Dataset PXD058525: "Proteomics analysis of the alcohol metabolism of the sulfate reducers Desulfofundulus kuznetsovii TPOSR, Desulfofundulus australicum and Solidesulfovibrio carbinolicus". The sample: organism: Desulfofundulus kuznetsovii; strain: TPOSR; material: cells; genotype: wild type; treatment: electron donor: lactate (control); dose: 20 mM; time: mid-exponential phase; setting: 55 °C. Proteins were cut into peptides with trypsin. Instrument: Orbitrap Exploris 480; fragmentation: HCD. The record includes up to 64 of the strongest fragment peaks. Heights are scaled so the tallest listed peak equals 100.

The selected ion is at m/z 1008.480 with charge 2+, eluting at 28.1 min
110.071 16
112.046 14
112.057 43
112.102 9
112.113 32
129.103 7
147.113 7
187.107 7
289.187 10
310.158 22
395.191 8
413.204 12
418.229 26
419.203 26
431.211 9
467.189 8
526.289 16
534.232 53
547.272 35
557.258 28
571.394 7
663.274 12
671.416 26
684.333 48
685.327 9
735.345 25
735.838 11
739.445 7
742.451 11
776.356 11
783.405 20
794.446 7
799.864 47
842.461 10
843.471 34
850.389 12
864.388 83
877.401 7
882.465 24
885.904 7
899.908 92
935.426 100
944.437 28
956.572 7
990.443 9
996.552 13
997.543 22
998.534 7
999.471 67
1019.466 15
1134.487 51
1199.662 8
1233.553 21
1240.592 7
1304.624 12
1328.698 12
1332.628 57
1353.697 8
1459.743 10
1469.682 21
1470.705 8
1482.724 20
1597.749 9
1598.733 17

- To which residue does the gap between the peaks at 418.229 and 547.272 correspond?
  The match is glutamate (E): gap 129.043, residue mass 129.043.

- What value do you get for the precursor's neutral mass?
  A neutral mass of 2014.945 Da follows from (m/z − 1.00728) × 2.

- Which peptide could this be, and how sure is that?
  RFDDELGWDVVHEEAAK - 0.99

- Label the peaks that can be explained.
  110.071 = imm H | 129.103 = y1-H2O | 147.113 = y1 | 289.187 = y3 | 418.229 = y4 | 419.203 = b3 | 467.189 = int(HEEA) | 534.232 = b4 | 547.272 = y5 | 663.274 = b5 | 684.333 = y6 | 735.345 = b12++ | 776.356 = b6 | 783.405 = y7 | 799.864 = b13++ | 864.388 = b14++ | 882.465 = y8 | 899.908 = b15++ | 935.426 = b16++ | 999.471 = p-H2O++ | 1019.466 = b8 | 1134.487 = b9 | 1233.553 = b10 | 1240.592 = y11 | 1304.624 = a11 | 1332.628 = b11 | 1469.682 = b12 | 1482.724 = y13 | 1597.749 = y14 | 1598.733 = b13

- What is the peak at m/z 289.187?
  m/z 289.187 is labelled y3, which refers to the last 3 residues (AAK), charge 1+.